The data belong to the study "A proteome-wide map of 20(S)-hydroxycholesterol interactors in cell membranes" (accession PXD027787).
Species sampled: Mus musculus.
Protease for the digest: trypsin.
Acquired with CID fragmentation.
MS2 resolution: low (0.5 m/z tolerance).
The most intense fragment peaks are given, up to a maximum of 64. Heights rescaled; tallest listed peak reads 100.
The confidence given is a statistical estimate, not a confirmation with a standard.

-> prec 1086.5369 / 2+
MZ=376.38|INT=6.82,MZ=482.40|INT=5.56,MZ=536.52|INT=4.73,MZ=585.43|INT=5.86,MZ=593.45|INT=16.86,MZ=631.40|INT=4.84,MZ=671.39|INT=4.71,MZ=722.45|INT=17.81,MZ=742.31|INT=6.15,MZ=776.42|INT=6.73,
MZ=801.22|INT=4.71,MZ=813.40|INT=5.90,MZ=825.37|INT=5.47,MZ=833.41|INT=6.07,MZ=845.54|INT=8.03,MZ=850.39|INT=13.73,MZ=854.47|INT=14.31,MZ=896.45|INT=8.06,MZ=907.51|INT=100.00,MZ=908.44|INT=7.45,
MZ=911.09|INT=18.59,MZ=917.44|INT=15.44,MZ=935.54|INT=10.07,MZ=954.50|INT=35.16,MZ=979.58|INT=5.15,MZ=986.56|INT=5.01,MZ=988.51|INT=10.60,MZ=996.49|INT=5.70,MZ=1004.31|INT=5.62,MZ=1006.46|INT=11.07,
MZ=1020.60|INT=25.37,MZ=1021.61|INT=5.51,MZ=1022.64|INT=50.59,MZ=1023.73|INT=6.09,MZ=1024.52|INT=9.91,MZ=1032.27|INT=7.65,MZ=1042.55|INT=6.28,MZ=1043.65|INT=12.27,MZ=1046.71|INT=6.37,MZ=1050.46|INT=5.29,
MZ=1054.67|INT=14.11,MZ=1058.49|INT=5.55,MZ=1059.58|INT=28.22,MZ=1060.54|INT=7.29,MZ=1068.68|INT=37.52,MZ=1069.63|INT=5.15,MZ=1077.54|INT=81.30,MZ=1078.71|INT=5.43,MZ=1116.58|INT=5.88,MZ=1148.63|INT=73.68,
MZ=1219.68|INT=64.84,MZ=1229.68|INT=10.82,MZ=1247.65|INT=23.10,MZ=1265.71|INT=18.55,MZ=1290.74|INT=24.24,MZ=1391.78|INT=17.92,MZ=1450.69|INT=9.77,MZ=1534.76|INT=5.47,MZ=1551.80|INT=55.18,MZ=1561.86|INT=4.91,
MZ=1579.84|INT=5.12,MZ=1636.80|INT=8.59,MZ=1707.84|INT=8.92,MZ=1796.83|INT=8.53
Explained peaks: 376.38 -> y1, 536.52 -> y2, 593.45 -> y3, 722.45 -> y4, 776.42 -> y13(2+), 833.41 -> y5-NH3, 845.54 -> y15-H2O(2+), 850.39 -> y5, 854.47 -> a8 or y15(2+), 907.51 -> y6, 908.44 -> y6 13C, 911.09 -> y16(2+), 935.54 -> b9-H2O, 954.50 -> y17(2+), 996.49 -> a10, 1006.46 -> b10-H2O, 1020.60 -> y7, 1021.61 -> y7 13C, 1024.52 -> b10, 1059.58 -> y8-H2O, 1148.63 -> y9, 1219.68 -> y10, 1247.65 -> b13-H2O, 1265.71 -> b13, 1290.74 -> y11, 1391.78 -> y12, 1450.69 -> b15, 1534.76 -> y13-NH3, 1551.80 -> y13, 1561.86 -> b16-H2O, 1579.84 -> b16, 1636.80 -> b17, 1707.84 -> y15, 1796.83 -> b18
Candidates, best first:
1. TYSIGVC(cam)TAAAGLGQEGC(cam)K(tmt) [very high, 99%]
Elemental formula: C88[13C]4H151N24[15N]O31S2
Precursor mass error: +1.8 ppm
Share of listed intensity explained: 65%
Bonds covered: 15 of 18
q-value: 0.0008
Protein match: Cation-independent mannose-6-phosphate receptor (Igf2r, Q07113)
Location: 1826-1844
Order not shown by the fragments: T1-Y2, G5-V6, A11-G12